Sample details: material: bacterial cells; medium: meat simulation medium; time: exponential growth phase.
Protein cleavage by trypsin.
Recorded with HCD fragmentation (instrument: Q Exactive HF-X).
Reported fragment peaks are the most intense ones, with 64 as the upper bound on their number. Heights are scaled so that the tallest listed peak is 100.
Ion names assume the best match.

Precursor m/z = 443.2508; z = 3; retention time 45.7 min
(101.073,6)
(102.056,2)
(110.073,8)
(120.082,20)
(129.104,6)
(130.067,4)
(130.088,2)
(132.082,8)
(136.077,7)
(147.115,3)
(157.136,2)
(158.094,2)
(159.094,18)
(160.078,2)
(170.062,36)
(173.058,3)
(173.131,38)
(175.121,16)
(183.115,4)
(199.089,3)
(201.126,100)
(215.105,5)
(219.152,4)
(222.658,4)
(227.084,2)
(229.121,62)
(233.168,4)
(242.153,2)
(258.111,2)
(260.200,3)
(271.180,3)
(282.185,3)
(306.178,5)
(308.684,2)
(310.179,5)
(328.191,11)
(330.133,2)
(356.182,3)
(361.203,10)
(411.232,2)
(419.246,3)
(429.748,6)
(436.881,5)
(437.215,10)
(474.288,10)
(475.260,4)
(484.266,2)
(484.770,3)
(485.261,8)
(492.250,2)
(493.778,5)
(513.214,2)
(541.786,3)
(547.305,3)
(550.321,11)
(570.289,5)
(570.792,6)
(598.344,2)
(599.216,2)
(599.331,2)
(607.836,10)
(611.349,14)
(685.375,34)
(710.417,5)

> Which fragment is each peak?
[(175.121, "y1+"), (222.658, "y3++"), (308.684, "y5++"), (429.748, "y7++"), (493.778, "y8++"), (550.321, "y9++"), (607.836, "y10++"), (229.121, "b2+"), (158.094, "y1-NH3+"), (598.344, "y5-H2O+"), (599.331, "y5-NH3+"), (484.770, "y8-H2O++"), (485.261, "y8-NH3++"), (201.126, "a2+"), (173.058, "internal-GD"), (242.153, "internal-LQ"), (101.073, "imm Q"), (102.056, "imm E")]

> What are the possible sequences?
LDLQLEGDLRR
Match confidence: 90%

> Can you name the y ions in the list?
y1, y3, y5, y7, y8, y9 and y10.

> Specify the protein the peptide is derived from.
Small ribosomal subunit protein uS13 (rpsM, A0AB35FZL1, Leuconostoc gelidum), residues 63 to 73.